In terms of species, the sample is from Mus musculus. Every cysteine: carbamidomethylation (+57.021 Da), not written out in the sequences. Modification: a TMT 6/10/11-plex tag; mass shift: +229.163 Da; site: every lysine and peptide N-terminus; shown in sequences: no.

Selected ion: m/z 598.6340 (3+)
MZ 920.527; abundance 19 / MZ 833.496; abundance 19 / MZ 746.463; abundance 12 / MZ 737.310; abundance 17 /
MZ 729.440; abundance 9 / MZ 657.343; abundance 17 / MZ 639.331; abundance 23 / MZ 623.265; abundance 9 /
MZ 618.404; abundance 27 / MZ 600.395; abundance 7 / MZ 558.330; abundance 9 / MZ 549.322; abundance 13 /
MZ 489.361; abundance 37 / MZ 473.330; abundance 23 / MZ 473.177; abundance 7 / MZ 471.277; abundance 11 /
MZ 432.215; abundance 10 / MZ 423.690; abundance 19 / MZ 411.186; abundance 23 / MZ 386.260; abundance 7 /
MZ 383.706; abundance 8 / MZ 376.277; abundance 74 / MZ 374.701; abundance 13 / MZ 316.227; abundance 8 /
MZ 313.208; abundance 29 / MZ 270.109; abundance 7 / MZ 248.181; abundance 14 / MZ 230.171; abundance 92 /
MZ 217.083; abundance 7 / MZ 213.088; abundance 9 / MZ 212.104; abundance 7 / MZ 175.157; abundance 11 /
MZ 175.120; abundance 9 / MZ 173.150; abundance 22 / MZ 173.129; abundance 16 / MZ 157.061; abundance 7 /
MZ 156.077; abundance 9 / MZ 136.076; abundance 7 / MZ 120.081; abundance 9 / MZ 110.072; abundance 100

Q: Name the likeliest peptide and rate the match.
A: T(ph)PDGGHSSQEIK
Estimated probability: 0.99
Not ruled out: n/a

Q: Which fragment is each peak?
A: 376.277 -> y1, 489.361 -> y2, 618.404 -> y3, 746.463 -> y4, 833.496 -> y5, 920.527 -> y6, 411.186 -> b1, 623.265 -> b3, 737.310 -> b5, 600.395 -> y3-H2O, 729.440 -> y4-NH3, 639.331 -> b5-H3PO4, 432.215 -> b7-H3PO4++, 213.088 -> internal PD, 270.109 -> internal PDG, 110.072 -> imm(H), 230.171 -> tag ion

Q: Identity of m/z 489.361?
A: m/z 489.361, ion y2, the last 2 residues (IK), charge 1+.